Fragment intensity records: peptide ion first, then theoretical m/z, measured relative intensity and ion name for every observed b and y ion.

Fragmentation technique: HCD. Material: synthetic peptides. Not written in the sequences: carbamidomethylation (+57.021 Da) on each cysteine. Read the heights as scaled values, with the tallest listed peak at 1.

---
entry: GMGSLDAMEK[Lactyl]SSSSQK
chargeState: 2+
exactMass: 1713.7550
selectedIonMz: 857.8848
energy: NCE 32
peaks:
  536.267: 1.000  # y5
  1269.563: 0.919  # y11
  952.458: 0.688  # y8
  147.113: 0.624  # y1
  823.416: 0.566  # y7
  1083.499: 0.447  # y9
  449.235: 0.410  # y4
  623.299: 0.321  # y6
  333.123: 0.273  # b4
  829.374: 0.236  # y15^2
  246.091: 0.217  # b3
  1154.536: 0.213  # y10
  561.234: 0.167  # b6
  577.772: 0.092  # y10^2
  763.311: 0.081  # b8
  763.854: 0.072  # y14^2
  1526.700: 0.057  # y14
  189.069: 0.025  # b2

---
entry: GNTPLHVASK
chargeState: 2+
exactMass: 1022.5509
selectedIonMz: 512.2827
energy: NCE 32
peaks:
  751.446: 1.000  # y7
  172.072: 0.962  # b2
  376.227: 0.558  # y7^2
  273.119: 0.333  # b3
  426.751: 0.310  # y8^2
  541.309: 0.301  # y5
  305.182: 0.265  # y3
  234.145: 0.236  # y2
  147.113: 0.223  # y1
  404.250: 0.159  # y4
  654.393: 0.153  # y6
  852.494: 0.099  # y8
  360.195: 0.096  # b7^2
  719.383: 0.086  # b7
  620.315: 0.059  # b6
  327.700: 0.048  # y6^2
  877.453: 0.039  # b9
  271.158: 0.026  # y5^2
  790.421: 0.021  # b8
  483.772: 0.011  # y9^2
  370.172: 0.007  # b4

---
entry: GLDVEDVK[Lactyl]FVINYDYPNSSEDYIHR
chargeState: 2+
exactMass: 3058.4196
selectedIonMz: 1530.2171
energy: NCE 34
peaks:
  1380.618: 1.000  # y11
  1217.555: 0.956  # y10
  588.325: 0.953  # y4
  175.119: 0.486  # y1
  1772.751: 0.324  # y14
  312.178: 0.317  # y2
  728.346: 0.314  # b7

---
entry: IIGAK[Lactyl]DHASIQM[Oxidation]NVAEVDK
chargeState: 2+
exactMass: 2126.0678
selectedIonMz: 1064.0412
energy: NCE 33
peaks:
  561.288: 1.000  # y5
  262.140: 0.870  # y2
  1206.648: 0.508  # b11
  965.505: 0.480  # b9
  361.208: 0.431  # y3
  147.113: 0.421  # y1
  819.419: 0.359  # b15^2
  227.175: 0.341  # b2
  1078.589: 0.333  # b10
  490.251: 0.315  # y4
  878.473: 0.313  # b8
  1249.609: 0.263  # y11
  284.197: 0.245  # b3
  660.356: 0.242  # y6